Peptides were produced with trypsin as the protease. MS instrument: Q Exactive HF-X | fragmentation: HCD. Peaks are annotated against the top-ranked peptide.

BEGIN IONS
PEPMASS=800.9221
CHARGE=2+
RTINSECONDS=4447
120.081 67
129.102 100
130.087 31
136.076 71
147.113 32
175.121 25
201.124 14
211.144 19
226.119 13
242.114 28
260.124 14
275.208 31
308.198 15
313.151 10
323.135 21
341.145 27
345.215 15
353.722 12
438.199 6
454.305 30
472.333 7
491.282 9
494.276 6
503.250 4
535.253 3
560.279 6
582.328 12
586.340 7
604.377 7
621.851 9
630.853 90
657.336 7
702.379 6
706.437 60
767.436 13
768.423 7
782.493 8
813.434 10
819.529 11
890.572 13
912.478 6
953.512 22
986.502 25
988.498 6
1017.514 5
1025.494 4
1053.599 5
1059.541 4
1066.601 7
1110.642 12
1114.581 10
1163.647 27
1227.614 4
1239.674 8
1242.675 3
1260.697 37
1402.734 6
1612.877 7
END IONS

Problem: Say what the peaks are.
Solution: y_1 +K (147.113), y_2 +K (275.208), y_4 +TD (491.282), y_6 +YL (767.436), y_7 +W (953.512), y_8 +I (1066.601), y_9 +P (1163.647), y_9++ (582.328), y_10 +P (1260.697), y_10++ (630.853), b_4 (341.145), b_5 +P (438.199), b_6 +P (535.253), y_1-H2O (129.102), y_1-NH3 (130.087), y_10-H2O (1242.675), y_10-H2O++ (621.851), b_4-H2O (323.135), a_4 (313.151), int PI (211.144), int PPI (308.198), int PPIW (494.276), int PPIWY (657.336), Imm-Y (136.076)

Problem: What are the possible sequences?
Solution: {"[-17.0265]-QGATPPIWYLTDKK": "high, 99%"}

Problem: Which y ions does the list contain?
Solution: y1, y2, y4, y6, y7, y8, y9 and y10.

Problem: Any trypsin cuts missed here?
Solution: Yes; the enzyme missed 1, after K13.

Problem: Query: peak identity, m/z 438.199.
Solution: The peak at m/z 438.199 belongs to b_5, i.e. the first 5 residues (QGATP), charge 1+.